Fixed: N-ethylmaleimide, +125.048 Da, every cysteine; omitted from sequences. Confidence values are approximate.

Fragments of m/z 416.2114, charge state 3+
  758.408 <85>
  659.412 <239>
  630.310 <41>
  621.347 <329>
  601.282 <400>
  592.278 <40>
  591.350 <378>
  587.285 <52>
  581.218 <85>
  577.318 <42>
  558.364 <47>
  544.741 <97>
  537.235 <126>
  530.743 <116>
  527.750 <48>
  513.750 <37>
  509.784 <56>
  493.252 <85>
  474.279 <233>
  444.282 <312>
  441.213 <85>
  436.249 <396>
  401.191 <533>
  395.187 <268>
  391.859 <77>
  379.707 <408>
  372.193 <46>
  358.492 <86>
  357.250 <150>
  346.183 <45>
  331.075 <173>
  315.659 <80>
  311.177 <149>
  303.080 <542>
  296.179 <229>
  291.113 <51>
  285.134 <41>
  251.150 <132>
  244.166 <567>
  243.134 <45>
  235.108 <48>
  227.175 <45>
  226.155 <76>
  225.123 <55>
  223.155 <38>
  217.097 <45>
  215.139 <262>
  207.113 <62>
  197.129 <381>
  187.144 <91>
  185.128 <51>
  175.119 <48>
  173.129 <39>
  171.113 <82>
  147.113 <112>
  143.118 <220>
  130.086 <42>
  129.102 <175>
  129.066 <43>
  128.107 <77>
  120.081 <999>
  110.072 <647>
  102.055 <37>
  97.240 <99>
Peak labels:
m/z 147.113: y1 +K
m/z 474.279: y4 +GNR
m/z 621.347: y5 +F
m/z 311.177: y5²⁺
m/z 758.408: y6 +H
m/z 379.707: y6²⁺
m/z 436.249: y7²⁺ +L
m/z 509.784: y8²⁺ +F
m/z 129.102: y1-H2O
m/z 130.086: y1-NH3
m/z 110.072: imm(H)
m/z 120.081: imm(F)
Interpretation: CFLHFGNRK (confidence 99%)
Modifications: only the fixed ones; Calculated mass: 1245.6077 Da; Cleavages seen: 6 of 8; From protein: LD30155p (lost, Q9VN21); Protein's organism: Drosophila melanogaster; Precursor neutral mass: 1245.612 Da

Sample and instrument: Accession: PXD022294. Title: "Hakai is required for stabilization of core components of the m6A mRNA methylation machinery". In terms of species, the sample is from Drosophila melanogaster. Experimental condition: strain: S2R+; material: cells; silac mix: Hakai knockdown (heavy) vs lacZ control knockdown (light), forward. The proteins underwent trypsin digestion. The peptide ions were fragmented by HCD; the mass spectrometer was Q Exactive Plus.